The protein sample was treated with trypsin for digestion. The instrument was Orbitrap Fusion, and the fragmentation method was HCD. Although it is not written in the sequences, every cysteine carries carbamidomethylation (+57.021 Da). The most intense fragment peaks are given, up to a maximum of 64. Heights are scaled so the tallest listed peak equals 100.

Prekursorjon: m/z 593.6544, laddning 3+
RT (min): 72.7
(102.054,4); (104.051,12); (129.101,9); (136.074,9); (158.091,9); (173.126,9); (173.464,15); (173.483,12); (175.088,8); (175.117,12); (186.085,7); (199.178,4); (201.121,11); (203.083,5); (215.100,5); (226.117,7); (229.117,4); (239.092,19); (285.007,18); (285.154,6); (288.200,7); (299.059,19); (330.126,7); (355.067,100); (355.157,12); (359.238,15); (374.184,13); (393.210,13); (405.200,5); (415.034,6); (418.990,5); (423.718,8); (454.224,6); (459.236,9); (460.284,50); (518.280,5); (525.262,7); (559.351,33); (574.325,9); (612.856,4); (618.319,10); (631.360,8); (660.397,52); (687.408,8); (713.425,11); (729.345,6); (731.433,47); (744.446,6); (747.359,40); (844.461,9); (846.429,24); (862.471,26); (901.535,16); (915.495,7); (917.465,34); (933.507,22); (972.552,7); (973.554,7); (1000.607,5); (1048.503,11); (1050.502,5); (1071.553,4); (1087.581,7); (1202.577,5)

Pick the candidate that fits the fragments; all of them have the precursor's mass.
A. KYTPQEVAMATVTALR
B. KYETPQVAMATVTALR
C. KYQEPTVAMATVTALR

Option: A; peptide: KYTPQEVAMATVTALR. For the b and y ions, the match counts are 18 for A, 16 for B and 16 for C.

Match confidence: confident, 99%
Fragment ions:
102.054 imm. E
104.051 imm. M
136.074 imm. Y
158.091 y1-NH3+
173.126 int TV-CO
175.088 int AM-CO
175.117 y1+
201.121 int TV
203.083 int AM
226.117 int PQ
229.117 int EV
288.200 y2+
355.157 int PQE
359.238 y3+
374.184 b6++
393.210 b3+
423.718 b7++
454.224 int PQEV
459.236 b8++
460.284 y4+
525.262 int PQEVA
559.351 y5+
618.319 b5+
660.397 y6+
713.425 y7-H2O+
729.345 b6-H2O+
731.433 y7+
747.359 b6+
844.461 y8-H2O+
846.429 b7+
862.471 y8+
915.495 y9-H2O+
917.465 b8+
933.507 y9+
1048.503 b9+
1202.577 b11-H2O+